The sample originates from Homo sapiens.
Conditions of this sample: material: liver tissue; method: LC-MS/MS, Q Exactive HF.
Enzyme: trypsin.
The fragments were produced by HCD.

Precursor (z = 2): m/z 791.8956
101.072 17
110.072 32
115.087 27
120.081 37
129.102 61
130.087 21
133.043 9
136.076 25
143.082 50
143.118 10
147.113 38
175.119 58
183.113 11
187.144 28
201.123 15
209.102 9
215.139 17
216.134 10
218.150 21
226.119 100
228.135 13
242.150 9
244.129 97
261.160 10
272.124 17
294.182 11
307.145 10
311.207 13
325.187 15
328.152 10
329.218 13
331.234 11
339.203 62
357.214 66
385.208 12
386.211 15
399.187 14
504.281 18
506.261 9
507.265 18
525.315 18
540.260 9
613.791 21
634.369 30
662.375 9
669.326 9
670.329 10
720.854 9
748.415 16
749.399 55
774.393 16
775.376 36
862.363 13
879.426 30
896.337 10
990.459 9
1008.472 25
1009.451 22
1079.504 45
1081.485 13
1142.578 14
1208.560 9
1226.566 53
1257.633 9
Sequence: [Carbamyl]-VTIFAEGC[Carbamidomethyl]HGHLAK
Probability: 99%
Chemical formula: C69H107N21O20S | Monoisotopic mass: 1581.7722 Da | Matched intensity: 65% | Bonds covered: 11 of 13 | Precursor neutral mass: 1581.777 Da | Order not fixed by the main ion series: G7-C8, G10-H11
Matched peaks:
101.072 17 ?
110.072 32 imm. H
115.087 27 a1
120.081 37 imm. F
129.102 61 y1-H2O
130.087 21 y1-NH3
133.043 9 imm. C(cam)
136.076 25 ?
143.082 50 b1
143.118 10 ?
147.113 38 y1
175.119 58 ?
183.113 11 ?
187.144 28 TI-CO internal
201.123 15 y2-NH3
209.102 9 ?
215.139 17 TI internal
216.134 10 a2
218.150 21 y2
226.119 100 b2-H2O
228.135 13 ?
242.150 9 ?
244.129 97 b2
261.160 10 IF internal
272.124 17 ?
294.182 11 ?
307.145 10 ?
311.207 13 ?
325.187 15 ?
328.152 10 ?
329.218 13 a3
331.234 11 y3
339.203 62 b3-H2O
357.214 66 b3
385.208 12 ?
386.211 15 ?
399.187 14 ?
504.281 18 b4
506.261 9 ?
507.265 18 ?
525.315 18 y5
540.260 9 y10++
613.791 21 y11++
634.369 30 ?
662.375 9 y6
669.326 9 ?
670.329 10 y12++
720.854 9 y13++
748.415 16 ?
749.399 55 ?
774.393 16 ?
775.376 36 ?
862.363 13 ?
879.426 30 y8
896.337 10 ?
990.459 9 y9-H2O
1008.472 25 y9
1009.451 22 ?
1079.504 45 y10
1081.485 13 ?
1142.578 14 ?
1208.560 9 y11-H2O
1226.566 53 y11
1257.633 9 ?